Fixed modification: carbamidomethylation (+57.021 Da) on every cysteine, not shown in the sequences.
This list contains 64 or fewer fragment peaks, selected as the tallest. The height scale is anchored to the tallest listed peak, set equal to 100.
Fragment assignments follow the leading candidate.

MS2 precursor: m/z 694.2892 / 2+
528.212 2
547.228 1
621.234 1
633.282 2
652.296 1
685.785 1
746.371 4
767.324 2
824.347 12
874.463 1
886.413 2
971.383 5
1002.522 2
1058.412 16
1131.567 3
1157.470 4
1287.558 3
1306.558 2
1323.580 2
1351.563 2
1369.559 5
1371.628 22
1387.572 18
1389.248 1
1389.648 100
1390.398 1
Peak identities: {"y6": 652.296, "y7": 767.324, "y8": 824.347, "y9": 971.383, "y10": 1058.412, "y11": 1157.470, "prec": 1387.572}
Candidate sequences:
  ETVSM[Oxidation]GN[Deamidated]GSTMEK (confidence 98%)
PTMs: oxidation on M5 and deamidation on N7; Elemental formula: C53H90N14O25S2; Intensity explained: 27%; Observed mass: 1386.564 Da

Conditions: The sample is from Phytophthora nicotianae. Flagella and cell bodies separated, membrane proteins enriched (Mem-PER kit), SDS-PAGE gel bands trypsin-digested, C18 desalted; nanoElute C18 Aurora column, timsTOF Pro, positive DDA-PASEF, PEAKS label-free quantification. Recorded for this sample: material: zoospore cell body membrane fraction; time: zoospore stage; medium: V8 liquid medium, then 2% water agar for 7 days, zoospores released in water; extract: membrane-enriched (Mem-PER), SDS-PAGE gel band in-gel tryptic digest. The sample was digested using trypsin. Source instrument: timsTOF Pro.